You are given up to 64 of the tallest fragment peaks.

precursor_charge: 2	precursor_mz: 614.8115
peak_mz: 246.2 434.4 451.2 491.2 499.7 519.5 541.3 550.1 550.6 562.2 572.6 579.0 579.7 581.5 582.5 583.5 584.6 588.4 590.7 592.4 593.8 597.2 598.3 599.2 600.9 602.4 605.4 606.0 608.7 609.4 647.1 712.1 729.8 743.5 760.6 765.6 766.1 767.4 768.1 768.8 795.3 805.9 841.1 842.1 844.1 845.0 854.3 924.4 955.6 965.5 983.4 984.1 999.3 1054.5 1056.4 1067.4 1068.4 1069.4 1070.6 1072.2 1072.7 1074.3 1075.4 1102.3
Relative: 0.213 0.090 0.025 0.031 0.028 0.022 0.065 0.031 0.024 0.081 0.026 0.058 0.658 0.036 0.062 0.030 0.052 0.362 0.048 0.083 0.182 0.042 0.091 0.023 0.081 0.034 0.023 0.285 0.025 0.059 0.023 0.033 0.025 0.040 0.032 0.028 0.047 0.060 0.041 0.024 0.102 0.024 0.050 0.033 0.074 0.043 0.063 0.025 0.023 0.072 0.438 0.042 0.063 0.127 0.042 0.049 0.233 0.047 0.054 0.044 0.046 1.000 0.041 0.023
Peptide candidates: {"[TMTpro]-EGEFSEAR": "99%"}
Monoisotopic mass: 1227.6056 Da; Mass error: +2.3 ppm; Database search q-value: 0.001; Cleavage: one end was not made by the enzyme
Interpreted peaks: y2+ 246.2, b1+ 434.4, b2+ 491.2, a3+ 592.4, b3-H2O+ 602.4, prec-H2O++ 606.0, y5+ 609.4, b4+ 767.4, y7+ 795.3, b5+ 854.3, b6-H2O+ 965.5, b6+ 983.4, b7+ 1054.5

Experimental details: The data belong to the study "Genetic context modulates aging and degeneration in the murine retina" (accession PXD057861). In terms of species, the sample is from Mus musculus. The sample: material: retina; mixed conditions: nine mouse strains at 4, 12 and 18 months, both sexes, plus pooled carrier channel. The proteins underwent trypsin digestion. Instrument used: Orbitrap Eclipse. Fragmentation used: CID. Fragment masses are of low resolution, good to about 0.5 m/z.